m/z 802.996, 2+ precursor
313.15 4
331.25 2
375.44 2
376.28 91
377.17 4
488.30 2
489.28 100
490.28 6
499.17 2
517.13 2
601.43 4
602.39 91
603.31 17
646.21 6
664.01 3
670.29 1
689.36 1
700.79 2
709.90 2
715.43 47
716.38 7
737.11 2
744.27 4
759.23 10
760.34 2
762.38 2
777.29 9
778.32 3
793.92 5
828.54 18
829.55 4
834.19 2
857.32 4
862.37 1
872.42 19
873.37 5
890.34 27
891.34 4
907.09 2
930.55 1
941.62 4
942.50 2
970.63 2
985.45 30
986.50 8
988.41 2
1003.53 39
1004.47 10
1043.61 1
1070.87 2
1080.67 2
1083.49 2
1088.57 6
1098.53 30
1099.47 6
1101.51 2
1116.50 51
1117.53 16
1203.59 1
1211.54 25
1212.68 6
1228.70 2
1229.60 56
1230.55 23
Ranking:
1) SVQSDFLLIILK[TMT6plex] (prob. 99%)
Share of listed intensity explained: 89% | Bond coverage: 7 of 11 | Protein's organism: Homo sapiens | Neutral mass: 1603.977 Da | Order not shown by the fragments: S1-D5
Ions assigned:
y2	489.28
y1	376.28
y3	602.39
b11	1229.60
b10	1116.50
y4	715.43
b9	1003.53
b10-H2O	1098.53
b9-H2O	985.45
b8	890.34
b11-H2O	1211.54
b11 isotope	1230.55
b8-H2O	872.42
y5	828.54
y3 isotope	603.31
b10 isotope	1117.53
b7-H2O or y11++	759.23
b9 isotope	1004.47
b7	777.29
y4 isotope	716.38
y2 isotope	490.28
b6-H2O	646.21
precursor-H2O++	793.92
y6	941.62
b8 isotope	891.34
y1 isotope	377.17
y5 isotope	829.55
b7 isotope	778.32
b5-H2O	499.17
b5	517.13
y6 isotope	942.50

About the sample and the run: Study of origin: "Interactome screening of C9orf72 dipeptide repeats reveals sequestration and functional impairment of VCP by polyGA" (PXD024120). The sample was sourced from Homo sapiens. Proteins were cut into peptides with trypsin. Tandem mass spectra were obtained on Orbitrap Fusion Lumos by means of CID fragmentation. Fragment masses are of low resolution, good to about 0.5 m/z.